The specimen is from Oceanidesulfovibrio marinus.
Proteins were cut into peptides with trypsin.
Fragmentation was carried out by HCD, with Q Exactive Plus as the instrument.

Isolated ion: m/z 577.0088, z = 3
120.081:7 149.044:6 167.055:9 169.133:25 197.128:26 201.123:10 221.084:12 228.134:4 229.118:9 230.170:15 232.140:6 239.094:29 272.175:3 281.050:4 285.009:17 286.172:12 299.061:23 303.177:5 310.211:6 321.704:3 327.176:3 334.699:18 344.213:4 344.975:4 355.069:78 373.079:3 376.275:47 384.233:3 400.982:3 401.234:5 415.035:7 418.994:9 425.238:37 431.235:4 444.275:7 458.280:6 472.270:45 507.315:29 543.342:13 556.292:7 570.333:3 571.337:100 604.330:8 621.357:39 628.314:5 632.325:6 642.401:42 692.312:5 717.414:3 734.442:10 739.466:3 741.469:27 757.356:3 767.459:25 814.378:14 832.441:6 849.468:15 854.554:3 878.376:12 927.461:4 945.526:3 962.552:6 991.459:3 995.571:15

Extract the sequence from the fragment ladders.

With a charge of 3+, the precursor at m/z 577.0088 amounts to 1728.005 Da as a neutral molecule.

From the C-terminus, the y series, with water plus one proton (19.018) as its origin:
y1 376.275: +357.257 = K(+229.16)
y2 507.315: +131.040 = M
y3 621.357: +114.042 = N
y4 734.442: +113.085 = L/I
y5 849.468: +115.026 = D
y6 962.552: +113.084 = L/I
Step from the last y ion to MH+: 766.46 = a stretch that the mass alone does not identify

The b ions, taken from the N-terminus, build up from a proton (1.007):
b2 401.234: +400.227 = possibly G + N, after taking off the terminal +229.16 (order not shown)
b3 472.270: +71.036 = A
b4 571.337: +99.067 = V
b6 767.459: +196.122 = possibly P + V (order not shown)
b8 995.571: +228.112 = possibly D + L/I, or E + V, or M + P (order not shown)

These singly charged ions give only part of the sequence: [400.227 Da]AV[196.122 Da]LDLNMK[+229.1629]. Mass does not tell L from I, so L stands for either.

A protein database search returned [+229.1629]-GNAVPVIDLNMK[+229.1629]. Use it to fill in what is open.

[+229.1629]-GN weighs 400.227, for the gap of 400.227.
PV weighs 196.121, for the gap of 196.122.
The peptide's calculated mass is 1728.001 Da.

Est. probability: 99%
Fragment annotation:
VP-CO internal	169.133
VP internal	197.128
ID-CO internal	201.123
LN internal	228.134
ID internal	229.118
cleaved tag	230.170
PVI internal	310.211
y1	376.275
b2	401.234
y5++	425.238
a3	444.275
b3	472.270
y2	507.315
a4	543.342
b4	571.337
y3-NH3	604.330
y3	621.357
y4-NH3	717.414
y4	734.442
a6	739.466
b6	767.459
y5-NH3	832.441
y5	849.468
y6-NH3	945.526
y6	962.552
b8	995.571
Probable co-eluting peptide: [+229.1629]-DLIAVLGENM[+15.9949]QAGR (3+, m/z 577.98): y2 232.140, y3 303.177, y4 431.235, b2 458.280, b4 642.401, y6 692.312, b5 741.469, b6 854.554, y8 878.376, y9 991.459